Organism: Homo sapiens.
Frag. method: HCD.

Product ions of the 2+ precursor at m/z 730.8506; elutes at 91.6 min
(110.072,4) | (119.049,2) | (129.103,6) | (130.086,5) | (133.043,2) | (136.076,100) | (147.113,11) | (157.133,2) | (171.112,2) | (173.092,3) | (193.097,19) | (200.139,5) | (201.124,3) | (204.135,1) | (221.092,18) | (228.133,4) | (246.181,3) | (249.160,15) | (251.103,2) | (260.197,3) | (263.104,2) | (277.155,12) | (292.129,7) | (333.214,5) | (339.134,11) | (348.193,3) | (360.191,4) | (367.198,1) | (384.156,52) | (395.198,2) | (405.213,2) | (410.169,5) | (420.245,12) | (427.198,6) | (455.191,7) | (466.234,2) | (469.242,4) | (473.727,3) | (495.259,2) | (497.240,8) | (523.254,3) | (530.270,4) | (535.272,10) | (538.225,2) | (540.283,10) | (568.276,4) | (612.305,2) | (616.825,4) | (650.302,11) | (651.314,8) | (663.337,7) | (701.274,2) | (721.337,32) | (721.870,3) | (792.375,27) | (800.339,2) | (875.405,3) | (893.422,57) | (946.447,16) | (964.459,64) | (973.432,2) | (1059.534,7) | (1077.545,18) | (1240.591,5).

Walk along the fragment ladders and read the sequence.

The neutral mass calculated from the precursor m/z 730.8506 and charge 2+ is 1459.687 Da.

With water plus a proton (19.018) as the starting point, the y ladder from the C-terminus reads:
y1 147.113: +128.095 = K
y2 246.181: +99.068 = V
y3 333.214: +87.033 = S
y4 420.245: +87.031 = S
y5 535.272: +115.027 = D
y6 650.302: +115.030 = D
y7 721.337: +71.035 = A
y8 792.375: +71.038 = A
y9 893.422: +101.047 = T
y10 964.459: +71.037 = A
y11 1077.545: +113.086 = L/I
Delta mass, final y ion to intact peptide (MH+): 383.15 = a gap that this step does not resolve

b series, read from the N-terminus, starting from a proton (1.007):
b2 221.092: +220.085 = a gap that may be G + Y (this step gives no order)
b3 384.156: +163.064 = Y
b4 497.240: +113.084 = L/I
b5 568.276: +71.036 = A

These steps get as far as [220.085 Da]YLATAADDSSVK, leaving the gaps open. Leu and Ile weigh the same, so both are written L.

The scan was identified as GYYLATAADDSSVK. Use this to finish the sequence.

220.085 Da is GY, whose residues add up to 220.085.
The whole peptide comes to 1459.683 Da, against 1459.687 measured.

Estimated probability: 99%
Peak identities: 147.113 [y1]; 246.181 [y2]; 333.214 [y3]; 420.245 [y4]; 535.272 [y5]; 650.302 [y6]; 721.337 [y7]; 792.375 [y8]; 893.422 [y9]; 964.459 [y10]; 1077.545 [y11]; 221.092 [b2]; 384.156 [b3]; 497.240 [b4]; 568.276 [b5]; 129.103 [y1-H2O]; 130.086 [y1-NH3]; 875.405 [y9-H2O]; 946.447 [y10-H2O]; 473.727 [y10-H2O++]; 1059.534 [y11-H2O]; 530.270 [y11-H2O++]; 651.314 [b6-H2O]; 193.097 [a2]; 469.242 [a4]; 540.283 [a5]; 173.092 [AT internal]; 249.160 [YL-CO internal]; 277.155 [YL internal]; 348.193 [YLA internal]; 136.076 [imm Y]